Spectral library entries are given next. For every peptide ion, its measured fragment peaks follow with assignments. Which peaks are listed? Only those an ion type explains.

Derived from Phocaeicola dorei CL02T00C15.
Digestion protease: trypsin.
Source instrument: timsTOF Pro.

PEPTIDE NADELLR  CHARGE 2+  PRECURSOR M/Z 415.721
245.078 8 int(DE)
284.085 2 b3-NH3
288.202 16 y2
301.113 3 b3
384.263 8 y3-NH3
401.288 39 y3
413.129 2 b4-NH3
512.322 14 y4-H2O
513.302 7 y4-NH3
530.330 54 y4
627.344 12 y5-H2O
628.329 3 y5-NH3
645.357 100 y5
698.378 4 y6-H2O
716.392 31 y6
How sure: 98%

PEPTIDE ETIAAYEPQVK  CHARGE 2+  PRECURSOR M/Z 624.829
213.087 7 b2-H2O
231.098 8 b2
256.167 6 int(IAA)
325.186 11 int(PQV)
326.172 40 b3-H2O
344.184 20 b3
355.161 10 int(EPQ)
364.151 7 int(AYE)
387.222 9 a4
397.205 37 b4-H2O
415.224 15 b4
468.240 21 b5-H2O
471.292 94 y4
486.257 9 b5
582.324 11 y5-H2O
600.335 37 y5
763.396 100 y6
834.435 86 y7
905.471 80 y8
1018.553 10 y9
How sure: 99%